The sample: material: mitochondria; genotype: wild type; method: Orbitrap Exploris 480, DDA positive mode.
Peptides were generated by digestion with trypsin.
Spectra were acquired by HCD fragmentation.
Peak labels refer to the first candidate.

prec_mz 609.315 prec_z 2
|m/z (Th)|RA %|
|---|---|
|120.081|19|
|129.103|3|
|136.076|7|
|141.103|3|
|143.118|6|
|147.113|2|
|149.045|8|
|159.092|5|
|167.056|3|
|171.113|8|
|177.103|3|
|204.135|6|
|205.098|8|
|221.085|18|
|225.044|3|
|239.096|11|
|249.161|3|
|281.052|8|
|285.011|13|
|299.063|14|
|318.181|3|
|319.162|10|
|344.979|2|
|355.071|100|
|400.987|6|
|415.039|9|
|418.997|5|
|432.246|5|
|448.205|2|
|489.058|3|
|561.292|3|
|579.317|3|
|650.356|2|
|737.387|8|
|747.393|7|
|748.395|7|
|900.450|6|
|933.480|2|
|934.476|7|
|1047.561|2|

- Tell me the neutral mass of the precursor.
  The value is 1216.615 Da, the product of (m/z − 1.00728) and 2.

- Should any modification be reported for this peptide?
  Yes, deamidation on N9.

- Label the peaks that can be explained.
  m/z 120.081: Imm-F
m/z 319.162: y3
m/z 737.387: y7
m/z 205.098: b2
m/z 136.076: Imm-Y
m/z 900.450: y8
m/z 204.135: y2
m/z 432.246: y4
m/z 579.317: y5
m/z 129.103: y1-H2O
m/z 318.181: b3
m/z 177.103: a2
m/z 650.356: y6
m/z 147.113: y1

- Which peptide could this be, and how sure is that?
  1) FGLYSAFLN(+0.98)GK 0.99

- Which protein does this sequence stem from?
  Iron-sulfur cluster assembly factor IBA57, mitochondrial (IBA57, P47158), residues 133 to 143.

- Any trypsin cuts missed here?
  No missed cleavages.